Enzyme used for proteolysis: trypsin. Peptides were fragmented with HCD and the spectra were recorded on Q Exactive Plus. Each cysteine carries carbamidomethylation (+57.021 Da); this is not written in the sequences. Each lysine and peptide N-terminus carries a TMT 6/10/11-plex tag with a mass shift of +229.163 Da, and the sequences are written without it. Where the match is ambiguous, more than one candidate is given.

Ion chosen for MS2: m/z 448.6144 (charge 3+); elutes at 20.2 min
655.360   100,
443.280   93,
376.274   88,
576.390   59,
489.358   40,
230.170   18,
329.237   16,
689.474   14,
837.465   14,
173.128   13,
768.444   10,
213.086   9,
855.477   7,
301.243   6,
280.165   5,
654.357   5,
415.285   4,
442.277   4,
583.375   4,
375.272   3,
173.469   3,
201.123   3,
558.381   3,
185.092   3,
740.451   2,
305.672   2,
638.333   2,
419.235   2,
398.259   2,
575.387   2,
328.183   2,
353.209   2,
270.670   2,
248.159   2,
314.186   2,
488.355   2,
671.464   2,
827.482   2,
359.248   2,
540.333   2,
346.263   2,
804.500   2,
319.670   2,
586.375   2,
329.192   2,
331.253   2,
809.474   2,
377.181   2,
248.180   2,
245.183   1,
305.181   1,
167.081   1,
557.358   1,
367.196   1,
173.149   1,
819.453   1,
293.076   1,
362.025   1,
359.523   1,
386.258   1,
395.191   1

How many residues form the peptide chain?
The peptide is 8 residues long.

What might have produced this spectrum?
VNPDLSIK - high

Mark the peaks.
655.360	b4
443.280	b2
376.274	y1
576.390	y3
489.358	y2
230.170	tag ion
329.237	b1
689.474	y4
837.465	b6-H2O
173.128	LS-CO internal
768.444	b5
213.086	PD internal
855.477	b6
301.243	a1
415.285	a2
442.277	y6-H2O++
201.123	LS internal
558.381	y3-H2O
185.092	PD-CO internal
740.451	a5
638.333	b4-NH3
671.464	y4-H2O
827.482	a6
359.248	y1-NH3
540.333	b3
804.500	y5
245.183	y2++

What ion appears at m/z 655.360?
Ion: b4. m/z: 655.360. Corresponds to the first 4 residues (VNPD), charge 1+.

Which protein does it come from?
Single-stranded DNA binding protein 12k chain-like protein (CTHT_0028860, G0S7U6, Chaetomium thermophilum), residues 66 to 73.

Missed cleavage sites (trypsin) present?
Zero.

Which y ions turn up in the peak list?
y1, y2, y3, y4 and y5.